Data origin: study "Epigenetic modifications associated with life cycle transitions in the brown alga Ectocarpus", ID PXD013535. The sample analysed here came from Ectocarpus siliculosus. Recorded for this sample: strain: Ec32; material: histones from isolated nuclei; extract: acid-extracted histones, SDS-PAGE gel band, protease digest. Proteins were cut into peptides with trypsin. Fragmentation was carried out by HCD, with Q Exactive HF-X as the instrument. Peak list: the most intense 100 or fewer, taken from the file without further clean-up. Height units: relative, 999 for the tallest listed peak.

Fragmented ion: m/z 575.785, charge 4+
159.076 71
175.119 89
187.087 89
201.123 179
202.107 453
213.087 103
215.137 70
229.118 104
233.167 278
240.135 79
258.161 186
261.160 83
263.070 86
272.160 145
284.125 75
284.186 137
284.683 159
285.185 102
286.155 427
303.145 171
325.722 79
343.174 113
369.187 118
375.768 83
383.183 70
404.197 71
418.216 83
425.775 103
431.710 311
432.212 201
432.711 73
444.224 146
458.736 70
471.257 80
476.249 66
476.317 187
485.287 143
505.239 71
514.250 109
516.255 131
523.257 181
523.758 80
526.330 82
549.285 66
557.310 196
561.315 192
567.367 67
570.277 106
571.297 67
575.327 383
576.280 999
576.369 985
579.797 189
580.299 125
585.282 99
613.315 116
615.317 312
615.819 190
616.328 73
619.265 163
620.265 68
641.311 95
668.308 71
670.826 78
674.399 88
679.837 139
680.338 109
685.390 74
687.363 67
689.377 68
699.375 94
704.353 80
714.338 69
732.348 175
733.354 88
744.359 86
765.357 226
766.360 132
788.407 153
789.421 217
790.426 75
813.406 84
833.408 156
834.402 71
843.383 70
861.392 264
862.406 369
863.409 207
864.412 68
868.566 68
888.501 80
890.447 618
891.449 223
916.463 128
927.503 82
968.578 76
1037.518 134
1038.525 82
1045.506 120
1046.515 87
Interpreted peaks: 303.145: y2 +FH | 687.363: y5 +LRD | 788.407: y6 +T | 916.463: y7 +Q | 458.736: y7(2+) | 1045.506: y8 +E | 523.257: y8(2+) | 579.797: y9(2+) +L | 615.317: y10(2+) +A | 679.837: y11(2+) +E | 744.359: y12(2+) +E | 229.118: b2 +VE | 286.155: b5(2+) +KVN[Deamidated] | 699.375: b7 +GA | 813.406: b8 +N | 514.250: y8-H2O(2+) | 670.826: y11-H2O(2+) | 201.123: a2 | 523.758: y8(2+)+i | 580.299: y9(2+)+i | 615.819: y10(2+)+i | 680.338: y11(2+)+i | 1046.515: y8+i
Match: VEKVN[Deamidated]GANEEALEQTLRDFH, probable, 95%
Modified residues: deamidation on N5
Molecular formula: C98H154N28O36
Bonds covered: 12 of 19
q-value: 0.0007
Source protein: Flagellar outer arm dynein 14 kDa light chain LC5 (Esi_0164_0065, D7FM89)
Residues: 104-123
Organism: Ectocarpus siliculosus
Residues the ladder does not order: V1-E2, K3-N5, G6-A7, L16-D18, F19-H20